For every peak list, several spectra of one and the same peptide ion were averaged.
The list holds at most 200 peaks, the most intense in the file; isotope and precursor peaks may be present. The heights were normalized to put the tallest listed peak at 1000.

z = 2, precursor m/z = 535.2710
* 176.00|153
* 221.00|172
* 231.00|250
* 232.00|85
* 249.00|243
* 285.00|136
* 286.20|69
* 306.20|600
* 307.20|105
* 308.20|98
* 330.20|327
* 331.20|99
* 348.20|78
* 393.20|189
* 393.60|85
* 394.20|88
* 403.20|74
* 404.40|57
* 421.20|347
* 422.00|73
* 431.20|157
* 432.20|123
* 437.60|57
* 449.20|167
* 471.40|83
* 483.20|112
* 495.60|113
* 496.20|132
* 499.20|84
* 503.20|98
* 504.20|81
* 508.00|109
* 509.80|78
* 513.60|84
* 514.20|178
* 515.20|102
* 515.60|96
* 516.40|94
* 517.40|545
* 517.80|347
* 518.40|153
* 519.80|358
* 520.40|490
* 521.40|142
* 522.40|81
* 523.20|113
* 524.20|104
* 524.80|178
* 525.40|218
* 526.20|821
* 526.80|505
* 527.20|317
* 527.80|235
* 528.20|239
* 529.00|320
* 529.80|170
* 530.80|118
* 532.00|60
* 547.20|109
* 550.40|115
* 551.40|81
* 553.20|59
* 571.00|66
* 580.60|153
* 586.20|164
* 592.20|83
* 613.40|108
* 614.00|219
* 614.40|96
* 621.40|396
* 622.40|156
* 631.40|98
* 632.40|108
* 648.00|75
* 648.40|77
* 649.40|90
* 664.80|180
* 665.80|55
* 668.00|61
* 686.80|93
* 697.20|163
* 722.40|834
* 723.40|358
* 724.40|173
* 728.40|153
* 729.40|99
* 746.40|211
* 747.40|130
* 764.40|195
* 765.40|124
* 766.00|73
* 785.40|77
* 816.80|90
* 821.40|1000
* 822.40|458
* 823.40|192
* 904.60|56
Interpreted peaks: 821.40 y7, 722.40 y6, 526.20 precursor-H2O^2, 306.20 y2, 520.40 y4, 822.40 y7 M+1, 621.40 y5, 723.40 y6 M+1, 421.20 y3, 330.20 b3-H2O, 746.40 b7-H2O, 764.40 b7, 449.20 b4, 431.20 b4-H2O, 622.40 y5 M+1, 521.40 y4 M+1, 747.40 b7-H2O M+1, 765.40 b7 M+1, 550.40 b5, 503.20 y4-NH3, 631.40 b6-H2O, 649.40 b6, 348.20 b3, 403.20 y3-H2O, 904.60 y8-H2O
Candidates, best first:
#1 FTVTTVDMR, probability 0.99
Order not shown by the fragments: F1-T2, M8-R9

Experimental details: Source organism: Danio rerio. The data were collected using CID fragmentation. Expect fragment mass errors of up to 0.5 m/z.